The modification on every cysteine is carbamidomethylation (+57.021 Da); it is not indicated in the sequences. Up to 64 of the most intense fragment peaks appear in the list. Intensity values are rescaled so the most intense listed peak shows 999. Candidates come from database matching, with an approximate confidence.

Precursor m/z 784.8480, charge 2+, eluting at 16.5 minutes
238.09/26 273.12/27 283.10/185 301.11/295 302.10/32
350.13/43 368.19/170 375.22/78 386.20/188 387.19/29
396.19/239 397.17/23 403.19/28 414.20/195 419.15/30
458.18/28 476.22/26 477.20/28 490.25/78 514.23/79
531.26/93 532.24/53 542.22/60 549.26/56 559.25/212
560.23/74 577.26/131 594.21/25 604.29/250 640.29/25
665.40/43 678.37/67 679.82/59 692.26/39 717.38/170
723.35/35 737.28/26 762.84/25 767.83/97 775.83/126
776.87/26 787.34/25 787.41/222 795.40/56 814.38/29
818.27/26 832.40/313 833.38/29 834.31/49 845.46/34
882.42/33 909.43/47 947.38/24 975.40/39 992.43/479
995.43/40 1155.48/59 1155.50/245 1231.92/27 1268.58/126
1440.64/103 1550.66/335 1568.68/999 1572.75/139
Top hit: EGNLYCDLNDDLK, secure, 99%
Modified residues: only the fixed ones
Calculated monoisotopic mass: 1567.6824 Da
Error: -0.6 ppm
Share of listed intensity explained: 66%
Bonds covered: 8 of 12
Protein: Actin-like protein ARP8 (ARP8, Q12386)
Location: 658-670
Neutral mass: 1567.681 Da
Interpreted peaks: 1568.68 parent; 992.43 y8; 832.40 y7; 301.11 b3; 604.29 y5; 1155.50 y9; 396.19 b4-H2O; 559.25 b5-H2O; 414.20 b4; 386.20 a4; 283.10 b3-H2O; 717.38 y6; 577.26 b5; 1268.58 y10; 775.83 parent-H2O++; 375.22 y3; 490.25 y4; 560.23 b5-NH3; 549.26 a5; 834.31 b7-H2O; 975.40 y8-NH3; 458.18 internal-DLND; 273.12 a3; 947.38 b8-H2O; 397.17 b4-NH3

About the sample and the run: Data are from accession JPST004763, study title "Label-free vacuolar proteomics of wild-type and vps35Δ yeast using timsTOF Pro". In terms of species, the sample is from Saccharomyces cerevisiae. Vacuoles were isolated from wild-type and vps35 deletion Saccharomyces cerevisiae grown to stationary phase and analysed by label-free proteomics. The aim was to identify retromer cargoes that accumulate in vacuoles when the retromer subunit Vps35 is missing. Experimental condition: strain: BY4741; material: isolated vacuoles; genotype: vps35 deletion; time: stationary phase. The protein sample was treated with trypsin for digestion. MS used: timsTOF Pro.